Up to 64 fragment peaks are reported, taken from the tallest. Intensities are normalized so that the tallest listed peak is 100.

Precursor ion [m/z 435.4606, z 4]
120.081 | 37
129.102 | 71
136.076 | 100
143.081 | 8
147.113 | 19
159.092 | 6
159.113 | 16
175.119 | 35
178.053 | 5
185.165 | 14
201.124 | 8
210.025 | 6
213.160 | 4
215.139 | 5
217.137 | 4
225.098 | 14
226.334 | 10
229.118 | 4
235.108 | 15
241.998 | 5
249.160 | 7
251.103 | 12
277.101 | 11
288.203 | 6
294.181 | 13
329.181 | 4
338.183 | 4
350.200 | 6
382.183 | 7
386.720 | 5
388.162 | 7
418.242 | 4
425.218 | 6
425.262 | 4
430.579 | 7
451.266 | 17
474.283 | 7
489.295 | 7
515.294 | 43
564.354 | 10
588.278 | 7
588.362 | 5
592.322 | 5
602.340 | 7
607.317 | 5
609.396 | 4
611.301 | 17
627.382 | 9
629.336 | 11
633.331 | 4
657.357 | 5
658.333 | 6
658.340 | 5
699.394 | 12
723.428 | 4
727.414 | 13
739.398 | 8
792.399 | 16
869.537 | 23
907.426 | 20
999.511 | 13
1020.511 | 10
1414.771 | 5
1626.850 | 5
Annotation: 175.119: y1, 418.242: y3, 515.294: y4, 629.336: y5, 792.399: y6, 907.426: y7, 1020.511: y8, 251.103: b2, 388.162: b3, 588.278: b5, 338.183: int. SHI, 136.076: imm. Y
Candidates, best first:
* YSHISMLDYNPKDR (near certain)
PTMs: none
Elemental formula: C76H115N21O24S
Matched intensity: 34%
From protein: Noelin (Olfm1, Q62609)
Precursor neutral mass: 1737.813 Da
Order not fixed by the main ion series: Y1-S2, I4-S5, K12-D13

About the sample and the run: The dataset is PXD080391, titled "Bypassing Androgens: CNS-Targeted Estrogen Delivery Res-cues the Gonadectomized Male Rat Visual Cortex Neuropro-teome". Sample from Rattus norvegicus. Proteolysis was carried out with trypsin. What were the spectra measured on? Orbitrap Exploris 480.